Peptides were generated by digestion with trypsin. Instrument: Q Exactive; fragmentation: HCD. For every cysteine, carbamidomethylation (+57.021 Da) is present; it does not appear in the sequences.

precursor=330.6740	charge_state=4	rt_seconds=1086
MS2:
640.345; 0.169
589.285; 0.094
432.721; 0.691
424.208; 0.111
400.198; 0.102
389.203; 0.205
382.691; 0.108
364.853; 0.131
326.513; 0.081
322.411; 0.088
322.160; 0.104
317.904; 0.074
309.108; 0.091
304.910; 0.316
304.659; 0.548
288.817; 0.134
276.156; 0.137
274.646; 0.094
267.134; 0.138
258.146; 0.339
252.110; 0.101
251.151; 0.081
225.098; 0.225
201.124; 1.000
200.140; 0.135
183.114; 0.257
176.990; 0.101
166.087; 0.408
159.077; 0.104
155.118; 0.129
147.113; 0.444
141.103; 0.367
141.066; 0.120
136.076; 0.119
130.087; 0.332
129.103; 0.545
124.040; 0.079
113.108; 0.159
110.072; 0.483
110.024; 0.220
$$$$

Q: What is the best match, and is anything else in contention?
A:
1) NLDLSHNHLEK (99%)

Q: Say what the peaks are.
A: 147.11 -> y1, 276.16 -> y2, 640.35 -> y5, 389.20 -> y6++, 432.72 -> y7++, 288.82 -> y7+++, 326.51 -> y8+++, 364.85 -> y9+++, 129.10 -> y1-H2O, 130.09 -> y1-NH3, 258.15 -> y2-H2O, 424.21 -> y7-NH3++, 200.14 -> a2, 110.07 -> immonium H

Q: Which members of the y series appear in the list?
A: y1, y2, y5, y6, y7, y8 and y9.

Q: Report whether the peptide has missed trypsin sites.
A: No.